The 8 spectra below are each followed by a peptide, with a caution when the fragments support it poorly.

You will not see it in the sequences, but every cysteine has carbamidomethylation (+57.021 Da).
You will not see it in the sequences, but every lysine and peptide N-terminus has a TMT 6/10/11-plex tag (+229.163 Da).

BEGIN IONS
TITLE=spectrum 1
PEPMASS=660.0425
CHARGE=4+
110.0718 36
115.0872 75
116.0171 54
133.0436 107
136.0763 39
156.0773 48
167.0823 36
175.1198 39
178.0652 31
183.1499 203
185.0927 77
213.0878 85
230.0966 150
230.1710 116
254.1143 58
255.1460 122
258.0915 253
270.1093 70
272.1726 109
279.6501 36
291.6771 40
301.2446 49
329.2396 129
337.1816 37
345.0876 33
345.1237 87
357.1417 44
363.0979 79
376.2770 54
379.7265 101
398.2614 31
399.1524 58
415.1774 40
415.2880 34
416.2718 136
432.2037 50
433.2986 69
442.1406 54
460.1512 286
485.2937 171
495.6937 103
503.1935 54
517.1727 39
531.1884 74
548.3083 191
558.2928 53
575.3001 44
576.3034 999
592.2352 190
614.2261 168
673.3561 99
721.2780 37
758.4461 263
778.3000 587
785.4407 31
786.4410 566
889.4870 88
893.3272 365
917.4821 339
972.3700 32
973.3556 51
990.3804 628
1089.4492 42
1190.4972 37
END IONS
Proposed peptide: VSCPIMPCSN[+0.9840]ATVPDGECCPR
Probability: 98%
Modifications: deamidation on N10
Calculated monoisotopic mass: 2636.1364 Da
Matched intensity: 81%
Measured neutral mass: 2636.141 Da
Peak identities: 576.3034 b3, 990.3804 y8, 778.3000 y6, 786.4410 b5, 893.3272 y7, 917.4821 b6, 460.1512 int PCSN[+0.9840], 758.4461 a5, 258.0915 int CP, 548.3083 a3, 592.2352 y4, 230.0966 int CP-CO, 416.2718 b2, 329.2396 b1, 255.1460 y2-NH3, 230.1710 cleaved tag, 272.1726 y2, 133.0436 immonium C(cam), 495.6937 y8^2, 673.3561 b4, 889.4870 a6, 345.1237 int SCP, 213.0878 int PD, 363.0979 int CSN[+0.9840], 185.0927 int PD-CO, 531.1884 int PCSN[+0.9840]A, 270.1093 int PDG, 399.1524 int PDGE, 558.2928 b3-H2O, 973.3556 y8-NH3, 432.2037 y3, 301.2446 a1, 1089.4492 y9, 415.1774 y3-NH3, 175.1198 y1, 1190.4972 y10, 721.2780 y5, 345.0876 int CSN[+0.9840]-H2O, 972.3700 y8-H2O, 398.2614 b2-H2O

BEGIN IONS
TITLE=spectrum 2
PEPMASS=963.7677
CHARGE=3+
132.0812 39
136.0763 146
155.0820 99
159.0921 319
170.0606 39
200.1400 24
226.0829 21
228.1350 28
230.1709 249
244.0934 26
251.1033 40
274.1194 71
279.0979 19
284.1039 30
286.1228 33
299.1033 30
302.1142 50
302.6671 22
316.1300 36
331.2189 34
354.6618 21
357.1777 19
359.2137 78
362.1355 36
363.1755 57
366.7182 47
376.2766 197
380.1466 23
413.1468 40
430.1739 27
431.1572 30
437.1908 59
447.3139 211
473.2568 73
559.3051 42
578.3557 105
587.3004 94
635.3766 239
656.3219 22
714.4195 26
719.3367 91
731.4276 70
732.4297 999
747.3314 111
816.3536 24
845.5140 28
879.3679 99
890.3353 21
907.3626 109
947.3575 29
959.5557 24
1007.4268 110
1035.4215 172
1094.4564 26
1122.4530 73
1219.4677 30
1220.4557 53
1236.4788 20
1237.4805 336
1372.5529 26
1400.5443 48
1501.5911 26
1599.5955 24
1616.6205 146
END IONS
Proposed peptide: ENNCCGASNYTDWENIPGMAK
Probability: 90%
Modifications: only the fixed ones
Calculated monoisotopic mass: 2888.2933 Da
Matched intensity: 79%
Measured neutral mass: 2888.281 Da
Peak identities: 732.4297 y5, 159.0921 immonium W, 230.1709 cleaved tag, 635.3766 y4, 447.3139 y2, 376.2766 y1, 1035.4215 b7, 136.0763 immonium Y, 747.3314 b4, 1007.4268 a7, 907.3626 b5, 578.3557 y3, 155.0820 int PG, 879.3679 a5, 587.3004 b3, 719.3367 a4, 359.2137 b1, 473.2568 b2, 1122.4530 b8, 274.1194 int DW-CO, 302.1142 int DW, 366.7182 y5^2, 559.3051 a3, 413.1468 int DWE-H2O, 316.1300 int WE, 362.1355 int YTD-H2O, 331.2189 a1, 286.1228 int PGM, 431.1572 int DWE, 1219.4677 b9-NH3, 947.3575 b6-NH3, 228.1350 int NI, 845.5140 y6, 430.1739 int WEN, 1094.4564 a8, 244.0934 int EN, 200.1400 int NI-CO, 959.5557 y7, 380.1466 int YTD, 226.0829 int EN-H2O, 890.3353 b5-NH3, 357.1777 int ENI

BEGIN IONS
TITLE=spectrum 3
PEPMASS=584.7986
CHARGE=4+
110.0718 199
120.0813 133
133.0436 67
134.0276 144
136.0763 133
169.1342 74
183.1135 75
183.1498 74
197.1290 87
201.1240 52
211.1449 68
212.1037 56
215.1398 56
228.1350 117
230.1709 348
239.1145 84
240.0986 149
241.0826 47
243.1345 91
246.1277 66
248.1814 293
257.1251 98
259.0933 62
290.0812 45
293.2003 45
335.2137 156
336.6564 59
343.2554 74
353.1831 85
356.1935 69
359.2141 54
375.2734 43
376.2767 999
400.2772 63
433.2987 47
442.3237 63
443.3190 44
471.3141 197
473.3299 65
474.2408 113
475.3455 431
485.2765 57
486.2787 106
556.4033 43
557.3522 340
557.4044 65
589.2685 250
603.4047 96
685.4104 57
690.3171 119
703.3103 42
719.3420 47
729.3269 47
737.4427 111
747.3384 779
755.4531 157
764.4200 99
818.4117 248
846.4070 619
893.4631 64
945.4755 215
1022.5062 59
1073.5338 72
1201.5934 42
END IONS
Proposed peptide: EN[+0.9840]DTGVVQQLEECQ[+0.9840]VK
Probability: 98%
Modifications: deamidation on N2 and deamidation on Q14
Calculated monoisotopic mass: 2335.1619 Da
Matched intensity: 59%
Measured neutral mass: 2335.165 Da
Peak identities: 376.2767 y1, 747.3384 b5, 846.4070 b6, 475.3455 y2, 230.1709 cleaved tag, 589.2685 b3, 818.4117 a6, 945.4755 b7, 690.3171 b4, 228.1350 int VQ, 474.2408 b2, 764.4200 y4, 257.1251 int QQ, 243.1345 int LE, 1073.5338 b8, 356.1935 int VQQ, 133.0436 immonium C(cam), 893.4631 y5, 259.0933 int EE, 1022.5062 y6, 215.1398 int LE-CO, 359.2141 b1, 241.0826 int EE-H2O, 719.3420 a5, 729.3269 b5-H2O, 290.0812 int EC, 1201.5934 b9

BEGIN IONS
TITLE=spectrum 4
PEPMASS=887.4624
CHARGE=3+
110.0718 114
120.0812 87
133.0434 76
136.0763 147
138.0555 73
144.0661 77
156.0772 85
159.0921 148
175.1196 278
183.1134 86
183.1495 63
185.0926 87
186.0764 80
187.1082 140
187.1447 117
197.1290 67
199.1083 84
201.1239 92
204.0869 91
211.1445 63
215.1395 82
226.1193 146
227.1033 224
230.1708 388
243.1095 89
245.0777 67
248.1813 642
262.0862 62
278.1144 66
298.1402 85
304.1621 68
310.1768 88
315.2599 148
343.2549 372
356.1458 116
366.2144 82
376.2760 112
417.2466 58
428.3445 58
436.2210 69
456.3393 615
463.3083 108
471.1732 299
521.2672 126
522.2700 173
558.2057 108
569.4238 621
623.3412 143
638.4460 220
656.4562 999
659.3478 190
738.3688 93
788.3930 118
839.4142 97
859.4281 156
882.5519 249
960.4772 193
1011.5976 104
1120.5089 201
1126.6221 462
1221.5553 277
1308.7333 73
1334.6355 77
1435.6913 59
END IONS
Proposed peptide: IIISPEEN[+0.9840]VTLTCTAENQLER
Probability: 99%
Modifications: deamidation on N8
Calculated monoisotopic mass: 2659.3578 Da
Matched intensity: 69%
Measured neutral mass: 2659.365 Da
Peak identities: 656.4562 b4, 569.4238 b3, 456.3393 b2, 1126.6221 b8, 230.1708 cleaved tag, 343.2549 b1, 471.1732 int PEEN[+0.9840], 175.1196 y1, 1221.5553 y10, 882.5519 b6, 227.1033 int PE, 638.4460 b4-H2O, 1120.5089 y9, 960.4772 y8, 659.3478 y5, 859.4281 y7, 315.2599 a1, 788.3930 y6, 187.1447 int TL-CO, 356.1458 int PEE, 1011.5976 b7, 201.1239 int IS, 243.1095 int NQ, 185.0926 int SP, 183.1134 int IS-H2O, 199.1083 int PE-CO, 215.1395 int TL, 1334.6355 y11, 133.0434 immonium C(cam), 1308.7333 b10-H2O, 304.1621 y2, 197.1290 int TL-H2O, 245.0777 int EN[+0.9840], 262.0862 int TC, 1435.6913 y12, 417.2466 y3, 428.3445 a2

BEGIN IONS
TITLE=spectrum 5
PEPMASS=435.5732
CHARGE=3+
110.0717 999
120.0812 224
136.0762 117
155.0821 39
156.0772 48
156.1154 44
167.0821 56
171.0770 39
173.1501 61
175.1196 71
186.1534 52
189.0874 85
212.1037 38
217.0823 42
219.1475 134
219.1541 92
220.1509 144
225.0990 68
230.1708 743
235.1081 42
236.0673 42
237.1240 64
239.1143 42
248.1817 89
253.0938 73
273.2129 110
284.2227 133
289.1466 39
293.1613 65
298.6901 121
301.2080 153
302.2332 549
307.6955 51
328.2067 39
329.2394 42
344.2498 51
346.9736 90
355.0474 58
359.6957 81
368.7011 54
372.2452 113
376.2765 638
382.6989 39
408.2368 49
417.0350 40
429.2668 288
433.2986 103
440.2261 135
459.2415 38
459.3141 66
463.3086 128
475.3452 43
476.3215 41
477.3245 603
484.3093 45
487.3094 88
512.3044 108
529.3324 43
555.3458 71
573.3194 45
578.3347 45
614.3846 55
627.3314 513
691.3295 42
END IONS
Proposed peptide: AAGM[+15.9949]N[+0.9840]HTK
Probability: 99%
Modifications: oxidation on M4 and deamidation on N5
Calculated monoisotopic mass: 1303.6960 Da
Matched intensity: 55%
Measured neutral mass: 1303.698 Da
Peak identities: 110.0717 immonium H, 230.1708 cleaved tag, 376.2765 y1, 477.3245 y2, 627.3314 b5-CH4SO, 429.2668 b3, 301.2080 b1, 298.6901 y3-H2O^2, 372.2452 b2, 273.2129 a1, 512.3044 b4-CH4SO, 459.3141 y2-H2O, 614.3846 y3, 307.6955 y3^2, 344.2498 a2, 691.3295 b5

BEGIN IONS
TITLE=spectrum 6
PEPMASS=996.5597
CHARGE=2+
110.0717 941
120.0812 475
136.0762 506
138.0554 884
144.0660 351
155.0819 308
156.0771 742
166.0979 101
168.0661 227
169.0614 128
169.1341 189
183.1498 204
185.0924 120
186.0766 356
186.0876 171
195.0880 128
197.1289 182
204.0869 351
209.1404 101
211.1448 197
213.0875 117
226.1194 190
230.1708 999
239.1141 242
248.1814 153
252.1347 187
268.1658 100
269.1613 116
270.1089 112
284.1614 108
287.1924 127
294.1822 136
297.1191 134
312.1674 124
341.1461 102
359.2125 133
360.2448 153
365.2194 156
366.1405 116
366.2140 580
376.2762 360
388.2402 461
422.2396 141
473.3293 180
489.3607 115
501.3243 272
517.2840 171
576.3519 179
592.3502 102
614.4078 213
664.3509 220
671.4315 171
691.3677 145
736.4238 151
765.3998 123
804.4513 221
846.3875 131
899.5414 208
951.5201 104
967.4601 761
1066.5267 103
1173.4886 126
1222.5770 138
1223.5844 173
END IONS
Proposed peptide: GTILGLDLQ[+0.9840]N[+0.9840]CSLK
Probability: 98%
Modifications: deamidation on Q9 and deamidation on N10
Calculated monoisotopic mass: 1991.1015 Da
Matched intensity: 22%
Measured neutral mass: 1991.105 Da
Peak identities: 230.1708 cleaved tag, 388.2402 b2, 376.2762 y1, 501.3243 b3, 614.4078 b4, 899.5414 b7, 473.3293 a3, 671.4315 b5, 360.2448 a2, 736.4238 y4, 287.1924 b1, 489.3607 y2

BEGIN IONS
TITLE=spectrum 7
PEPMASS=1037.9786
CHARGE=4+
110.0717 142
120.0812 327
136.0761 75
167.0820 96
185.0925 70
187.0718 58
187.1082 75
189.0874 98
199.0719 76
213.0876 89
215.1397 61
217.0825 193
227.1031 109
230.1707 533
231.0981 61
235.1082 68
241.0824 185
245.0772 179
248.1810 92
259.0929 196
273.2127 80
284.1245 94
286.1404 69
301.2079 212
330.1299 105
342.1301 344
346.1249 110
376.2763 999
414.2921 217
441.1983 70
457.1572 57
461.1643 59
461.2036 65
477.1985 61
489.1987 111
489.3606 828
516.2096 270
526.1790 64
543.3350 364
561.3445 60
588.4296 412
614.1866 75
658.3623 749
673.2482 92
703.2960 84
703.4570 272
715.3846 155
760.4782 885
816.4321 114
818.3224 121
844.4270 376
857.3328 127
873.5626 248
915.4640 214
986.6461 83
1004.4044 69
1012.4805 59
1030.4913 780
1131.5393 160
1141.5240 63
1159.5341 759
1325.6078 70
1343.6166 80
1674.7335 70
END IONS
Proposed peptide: ALEN[+0.9840]GEADEPSFS[+79.9663]DPEDFVDDVSEEELLGDVLK
Probability: 70%
Also possible: ALEN[+0.9840]GEADEPSFSDPEDFVDDVS[+79.9663]EEELLGDVLK (prob. 15%); ALEN[+0.9840]GEADEPS[+79.9663]FSDPEDFVDDVSEEELLGDVLK (prob. 10%)
Measured neutral mass: 4147.885 Da
Peak identities, taking the likeliest candidate: 376.2763 y1, 760.4782 y5, 489.3606 y2, 1030.4913 b8, 1159.5341 b9, 658.3623 b4, 230.1707 cleaved tag, 588.4296 y3, 844.4270 b6, 543.3350 b3, 342.1301 int DEP, 120.0812 immonium F, 703.4570 y4, 873.5626 y6, 414.2921 b2, 915.4640 b7, 301.2079 b1, 259.0929 int EE, 217.0825 int SE, 241.0824 int EE-H2O, 245.0772 int EN[+0.9840], 1131.5393 a9, 715.3846 b5, 816.4321 a6, 489.1987 int PEDF, 346.1249 int SEE, 227.1031 int EP, 330.1299 int VDD, 189.0874 int SE-CO, 167.0820 int PS-H2O, 213.0876 int DP, 703.2960 int PEDFVD, 986.6461 y7, 1343.6166 b11, 273.2127 a1, 199.0719 int SE-H2O, 187.1082 int VS, 614.1866 int PSFS[+79.9663]D, 185.0925 int PS, 1674.7335 b14-H3PO4, 1325.6078 b11-H2O, 286.1404 int LGD, 235.1082 int SF, 461.2036 int EPSF, 1141.5240 b9-H2O, 231.0981 int EE-CO, 477.1985 int DFVD, 1012.4805 b8-H2O, 187.0718 int GE, 457.1572 int DPED

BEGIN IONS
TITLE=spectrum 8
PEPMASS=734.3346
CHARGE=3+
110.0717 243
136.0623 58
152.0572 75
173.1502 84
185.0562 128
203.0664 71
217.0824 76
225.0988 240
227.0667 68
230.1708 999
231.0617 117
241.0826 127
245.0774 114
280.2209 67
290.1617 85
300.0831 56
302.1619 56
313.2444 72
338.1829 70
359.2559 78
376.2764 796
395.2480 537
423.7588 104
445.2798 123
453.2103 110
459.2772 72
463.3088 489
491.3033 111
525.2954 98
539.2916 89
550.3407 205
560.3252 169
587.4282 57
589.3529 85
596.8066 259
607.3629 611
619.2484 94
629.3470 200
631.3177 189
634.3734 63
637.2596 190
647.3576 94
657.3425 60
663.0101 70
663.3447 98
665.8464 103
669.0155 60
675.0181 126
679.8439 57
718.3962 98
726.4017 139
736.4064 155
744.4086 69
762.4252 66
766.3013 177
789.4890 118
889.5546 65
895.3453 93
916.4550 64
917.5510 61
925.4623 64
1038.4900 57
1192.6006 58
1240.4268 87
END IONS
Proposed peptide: KSDGACDS[+79.9663]PSS[+79.9663]DK
Probability: 80%
Also possible: KSDGACDS[+79.9663]PS[+79.9663]SDK (prob. 15%)
Measured neutral mass: 2199.982 Da
Peak identities, taking the likeliest candidate: 230.1708 cleaved tag, 376.2764 y1, 395.2480 b3^2, 596.8066 b7^2, 631.3177 b8-H3PO4^2, 560.3252 y3-H3PO4, 789.4890 b3, 491.3033 y2, 423.7588 b4^2, 647.3576 y4-H3PO4, 539.2916 b6^2, 459.2772 b5^2, 744.4086 y5-H3PO4, 889.5546 a5, 917.5510 b5, 1192.6006 b7, 679.8439 b9-H3PO4^2, 587.4282 b1

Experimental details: Source species: Mus musculus. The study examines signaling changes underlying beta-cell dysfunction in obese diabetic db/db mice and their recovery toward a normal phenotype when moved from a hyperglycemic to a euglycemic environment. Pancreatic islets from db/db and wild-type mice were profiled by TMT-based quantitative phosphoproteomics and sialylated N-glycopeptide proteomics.